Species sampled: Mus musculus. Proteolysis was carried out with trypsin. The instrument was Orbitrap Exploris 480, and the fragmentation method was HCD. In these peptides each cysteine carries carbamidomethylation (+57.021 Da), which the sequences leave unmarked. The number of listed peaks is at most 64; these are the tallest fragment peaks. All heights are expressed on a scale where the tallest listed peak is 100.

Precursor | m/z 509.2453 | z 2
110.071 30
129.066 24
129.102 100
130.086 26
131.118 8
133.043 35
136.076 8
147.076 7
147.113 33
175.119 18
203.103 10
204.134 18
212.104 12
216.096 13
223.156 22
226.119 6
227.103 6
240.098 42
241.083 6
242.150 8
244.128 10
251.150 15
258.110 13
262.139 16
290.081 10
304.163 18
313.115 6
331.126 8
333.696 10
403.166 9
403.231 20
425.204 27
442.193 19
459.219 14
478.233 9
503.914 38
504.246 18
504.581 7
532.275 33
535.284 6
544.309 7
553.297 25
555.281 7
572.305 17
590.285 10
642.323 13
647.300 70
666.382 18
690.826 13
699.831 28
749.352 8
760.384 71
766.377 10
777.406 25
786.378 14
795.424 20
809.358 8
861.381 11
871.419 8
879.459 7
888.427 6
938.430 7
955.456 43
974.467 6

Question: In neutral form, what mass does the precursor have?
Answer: Multiplying (m/z − 1.00728) by 2 gives a neutral mass of 1016.476 Da.

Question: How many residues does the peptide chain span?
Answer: Peptide length = 8 residues.

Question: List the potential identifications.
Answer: EQLDEVER
Reliability: 0.99

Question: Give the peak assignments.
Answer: [(175.119, "y1"), (304.163, "y2"), (403.231, "y3"), (532.275, "y4"), (647.300, "y5"), (760.384, "y6"), (258.110, "b2"), (871.419, "y7-NH3"), (240.098, "b2-H2O"), (241.083, "b2-NH3")]

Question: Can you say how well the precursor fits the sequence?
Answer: Referenced to the computed m/z of 509.2460, the error is -1.4 ppm.

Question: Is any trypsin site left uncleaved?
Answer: Missed sites: 0.

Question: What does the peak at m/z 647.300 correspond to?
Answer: The ion observed at m/z 647.300 is y5. It represents the last 5 residues (DEVER), charge 1+.

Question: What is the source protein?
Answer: Intersectin-1 (Itsn1, Q9Z0R4), residues 583 to 590.